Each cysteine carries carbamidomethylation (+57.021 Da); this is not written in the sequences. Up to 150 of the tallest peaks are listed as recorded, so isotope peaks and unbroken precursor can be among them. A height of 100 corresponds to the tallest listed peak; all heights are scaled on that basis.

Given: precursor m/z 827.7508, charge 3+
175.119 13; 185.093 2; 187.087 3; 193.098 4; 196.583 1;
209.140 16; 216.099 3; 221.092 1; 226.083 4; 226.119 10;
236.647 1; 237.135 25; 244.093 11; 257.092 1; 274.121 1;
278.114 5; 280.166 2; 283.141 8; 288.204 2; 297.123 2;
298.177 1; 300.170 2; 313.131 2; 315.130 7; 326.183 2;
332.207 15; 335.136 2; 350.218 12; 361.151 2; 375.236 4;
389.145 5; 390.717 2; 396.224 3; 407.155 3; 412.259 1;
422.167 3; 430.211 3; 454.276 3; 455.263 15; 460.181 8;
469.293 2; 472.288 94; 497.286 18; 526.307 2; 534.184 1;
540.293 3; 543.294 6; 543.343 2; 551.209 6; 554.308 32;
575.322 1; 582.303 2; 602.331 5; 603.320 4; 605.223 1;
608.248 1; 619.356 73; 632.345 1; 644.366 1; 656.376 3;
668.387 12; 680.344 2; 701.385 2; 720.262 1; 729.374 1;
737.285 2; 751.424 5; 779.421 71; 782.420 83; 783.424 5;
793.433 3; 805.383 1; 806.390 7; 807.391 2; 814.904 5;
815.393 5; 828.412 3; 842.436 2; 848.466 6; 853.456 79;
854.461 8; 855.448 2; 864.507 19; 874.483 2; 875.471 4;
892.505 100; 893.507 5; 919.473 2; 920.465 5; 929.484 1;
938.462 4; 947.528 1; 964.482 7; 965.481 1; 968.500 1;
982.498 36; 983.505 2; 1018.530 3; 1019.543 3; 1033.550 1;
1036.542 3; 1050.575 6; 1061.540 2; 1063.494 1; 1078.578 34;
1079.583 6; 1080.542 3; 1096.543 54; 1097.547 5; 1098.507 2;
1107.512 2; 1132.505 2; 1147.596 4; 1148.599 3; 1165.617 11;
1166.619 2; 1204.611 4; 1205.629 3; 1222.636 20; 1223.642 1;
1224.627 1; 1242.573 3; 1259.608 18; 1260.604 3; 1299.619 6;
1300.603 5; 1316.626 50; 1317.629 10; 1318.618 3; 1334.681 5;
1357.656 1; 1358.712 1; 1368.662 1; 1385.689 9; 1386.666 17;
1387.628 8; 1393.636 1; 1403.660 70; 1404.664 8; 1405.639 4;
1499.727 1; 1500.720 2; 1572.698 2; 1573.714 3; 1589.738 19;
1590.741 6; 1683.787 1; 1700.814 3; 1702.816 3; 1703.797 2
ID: HVLFGPQLWSGYNEAYFPSIR
Confidence: 99%
Elemental formula: C119H165N29O30; Calculated mass: 2480.2277 Da; Mass error: +1.1 ppm; Intensity explained: 84%; Cleavages seen: 19 of 20; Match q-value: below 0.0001; From protein: Uncharacterized protein (SMACR_01063, A0A8S8ZGW3); Species: Sordaria macrospora; Residues the ladder does not order: H1-V2
Fragment annotation: 175.119 y1, 185.093 int(PS), 193.098 int(GY-CO), 209.140 a2, 216.099 int(NE-CO), 221.092 int(GY), 226.083 int(NE-H2O), 226.119 int(PQ), 236.647 y4 2+, 237.135 b2, 244.093 int(NE), 274.121 int(WS), 278.114 int(YN), 280.166 int(PSI-H2O), 283.141 int(GPQ), 288.204 y2, 298.177 int(PSI), 300.170 int(LW), 315.130 int(NEA), 326.183 b6 2+, 332.207 b3-H2O, 335.136 int(GYN), 350.218 b3, 375.236 y3, 389.145 int(YNE-H2O), 396.224 int(GPQL), 407.155 int(YNE), 422.167 int(SGYN), 430.211 int(FGPQ), 454.276 y4-H2O, 455.263 y4-NH3, 469.293 a4, 472.288 y4, 497.286 b4, 554.308 b5, 602.331 y5-NH3, 619.356 y5, 751.424 a7, 779.421 b7, 782.420 y6, 783.424 y6 isotope, 806.390 b14-NH3 2+, 814.904 b14 2+, 853.456 y7, 854.461 y7 isotope, 864.507 a8, 875.471 b8-NH3, 892.505 b8, 893.507 b8 isotope, 982.498 y8, 983.505 y8 isotope, 1078.578 b9, 1079.583 b9 isotope, 1096.543 y9, 1097.547 y9 isotope, 1147.596 b10-H2O, 1148.599 b10-H2O isotope, 1165.617 b10, 1166.619 b10 isotope, 1222.636 b11, 1223.642 b11 isotope, 1242.573 y10-NH3, 1259.608 y10, 1260.604 y10 isotope, 1316.626 y11, 1317.629 y11 isotope, 1368.662 b12-NH3, 1385.689 b12, 1403.660 y12, 1404.664 y12 isotope, 1572.698 y13-NH3, 1573.714 y13-NH3 isotope, 1589.738 y13, 1590.741 y13 isotope, 1702.816 y14

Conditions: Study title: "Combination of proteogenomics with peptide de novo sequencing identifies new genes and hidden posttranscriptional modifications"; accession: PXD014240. The sample is from Sordaria macrospora. Conditions of this sample: strain: R19027 (wild type); genotype: wild type; genome: PRJNA391581; material: mycelium; time: 7 days; medium: BMM liquid medium; method: trypsin digestion, pH 8. enzyme=trypsin.